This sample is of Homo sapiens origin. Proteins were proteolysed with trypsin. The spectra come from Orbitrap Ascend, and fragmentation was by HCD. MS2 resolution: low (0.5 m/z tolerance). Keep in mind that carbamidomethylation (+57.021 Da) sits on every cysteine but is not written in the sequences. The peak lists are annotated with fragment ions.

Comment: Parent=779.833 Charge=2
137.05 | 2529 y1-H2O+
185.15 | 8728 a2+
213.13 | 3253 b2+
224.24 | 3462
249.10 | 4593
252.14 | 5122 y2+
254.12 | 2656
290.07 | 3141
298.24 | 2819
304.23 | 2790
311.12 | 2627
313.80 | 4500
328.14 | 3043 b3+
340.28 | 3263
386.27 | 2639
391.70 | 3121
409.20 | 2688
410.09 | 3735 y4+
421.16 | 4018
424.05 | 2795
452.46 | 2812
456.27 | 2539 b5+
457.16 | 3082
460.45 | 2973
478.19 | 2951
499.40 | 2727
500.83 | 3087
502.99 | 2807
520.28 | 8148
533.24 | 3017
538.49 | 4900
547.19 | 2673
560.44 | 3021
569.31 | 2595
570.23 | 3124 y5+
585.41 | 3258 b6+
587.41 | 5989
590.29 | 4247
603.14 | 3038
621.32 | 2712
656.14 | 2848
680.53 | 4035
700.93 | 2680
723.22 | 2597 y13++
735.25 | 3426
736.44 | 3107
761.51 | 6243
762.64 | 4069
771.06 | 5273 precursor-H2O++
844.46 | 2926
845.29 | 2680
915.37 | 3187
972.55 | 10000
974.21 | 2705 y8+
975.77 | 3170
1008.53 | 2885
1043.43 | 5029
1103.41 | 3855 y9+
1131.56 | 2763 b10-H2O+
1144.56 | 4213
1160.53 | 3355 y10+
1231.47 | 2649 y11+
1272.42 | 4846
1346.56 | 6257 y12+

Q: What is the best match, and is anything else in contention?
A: LVDAGEECDCGTPK[Label:13C(6)15N(2)] (firm, 99%)

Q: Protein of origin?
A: Disintegrin and metalloproteinase domain-containing protein 9 (ADAM9, Q13443), residues 421 to 434.